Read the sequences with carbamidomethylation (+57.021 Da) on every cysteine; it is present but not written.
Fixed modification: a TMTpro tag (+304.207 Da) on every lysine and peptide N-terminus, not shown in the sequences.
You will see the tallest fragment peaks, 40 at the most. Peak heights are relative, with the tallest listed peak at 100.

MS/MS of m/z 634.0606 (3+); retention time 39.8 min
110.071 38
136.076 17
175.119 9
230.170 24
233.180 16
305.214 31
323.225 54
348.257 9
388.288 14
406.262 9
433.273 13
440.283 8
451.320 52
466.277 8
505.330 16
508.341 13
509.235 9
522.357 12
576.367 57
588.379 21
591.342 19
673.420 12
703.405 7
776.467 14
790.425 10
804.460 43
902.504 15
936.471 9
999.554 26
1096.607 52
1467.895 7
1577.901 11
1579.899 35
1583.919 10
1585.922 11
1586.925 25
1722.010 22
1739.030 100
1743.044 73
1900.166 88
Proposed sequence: QVEELNKK (confidence 0.90)
Elemental formula: C66[13C]21H149N15[15N]6O24 | Explained intensity: 22% | Backbone bonds with an ion: 3 of 7 | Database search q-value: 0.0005 | From protein: Nuclear mitotic apparatus protein 1 (Numa1, F1LW91) | Protein positions: 1544-1551 | Measured neutral mass: 1899.160 Da | Residues the ladder does not order: V2-E4, L5-K7
Interpreted peaks:
110.071 38 ?
136.076 17 ?
175.119 9 ?
230.170 24 ?
233.180 16 ?
305.214 31 intact tag
323.225 54 ?
348.257 9 ?
388.288 14 ?
406.262 9 ?
433.273 13 b(1)
440.283 8 ?
451.320 52 y(1)
466.277 8 ?
505.330 16 ?
508.341 13 ?
509.235 9 ?
522.357 12 ?
576.367 57 ?
588.379 21 ?
591.342 19 ?
673.420 12 ?
703.405 7 ?
776.467 14 ?
790.425 10 b(4)
804.460 43 ?
902.504 15 ?
936.471 9 ?
999.554 26 b(6)-H2O
1096.607 52 ?
1467.895 7 y(7)
1577.901 11 ?
1579.899 35 ?
1583.919 10 ?
1585.922 11 ?
1586.925 25 ?
1722.010 22 ?
1739.030 100 ?
1743.044 73 ?
1900.166 88 precursor

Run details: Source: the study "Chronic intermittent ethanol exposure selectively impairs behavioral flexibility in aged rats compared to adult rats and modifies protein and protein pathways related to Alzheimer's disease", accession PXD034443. Organism(s): Rattus norvegicus. Sample conditions: material: hippocampus; time: aged (70 weeks old at start); tmt mix: ethanol gavage and water gavage rats; fraction: 17. The sample was digested using trypsin. The mass spectrometer was Q Exactive HF.